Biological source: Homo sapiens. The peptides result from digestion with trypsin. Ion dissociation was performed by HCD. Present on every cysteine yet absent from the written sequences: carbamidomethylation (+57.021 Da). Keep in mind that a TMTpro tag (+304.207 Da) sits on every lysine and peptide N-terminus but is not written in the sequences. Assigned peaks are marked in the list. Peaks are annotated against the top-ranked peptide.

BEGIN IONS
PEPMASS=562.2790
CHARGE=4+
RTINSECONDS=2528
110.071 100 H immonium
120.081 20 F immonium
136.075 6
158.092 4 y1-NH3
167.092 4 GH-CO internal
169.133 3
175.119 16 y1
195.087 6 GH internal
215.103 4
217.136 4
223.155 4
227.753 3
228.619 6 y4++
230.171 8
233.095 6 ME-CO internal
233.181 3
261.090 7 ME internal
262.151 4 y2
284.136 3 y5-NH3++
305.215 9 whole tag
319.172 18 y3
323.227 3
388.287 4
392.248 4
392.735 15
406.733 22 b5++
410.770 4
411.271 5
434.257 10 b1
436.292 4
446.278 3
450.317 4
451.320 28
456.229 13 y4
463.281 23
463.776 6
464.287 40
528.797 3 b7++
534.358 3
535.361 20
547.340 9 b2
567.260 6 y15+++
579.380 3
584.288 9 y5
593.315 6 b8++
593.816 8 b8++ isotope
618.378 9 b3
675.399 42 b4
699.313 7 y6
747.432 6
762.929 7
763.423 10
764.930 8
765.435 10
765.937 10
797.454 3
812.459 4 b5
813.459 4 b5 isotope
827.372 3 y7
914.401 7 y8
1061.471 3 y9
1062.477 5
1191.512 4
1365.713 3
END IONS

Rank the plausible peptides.
  EIAGHIMEFSQDQHGSR (firm)

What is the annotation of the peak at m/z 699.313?
The m/z 699.313 peak is y6, meaning the last 6 residues (DQHGSR), charge 1+.

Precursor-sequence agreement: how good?
The calculated m/z comes out at 562.2790, for an error of -0.1 ppm.

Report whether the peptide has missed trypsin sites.
Zero.

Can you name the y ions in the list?
y1, y2, y3, y4, y5, y6, y7, y8, y9 and y15.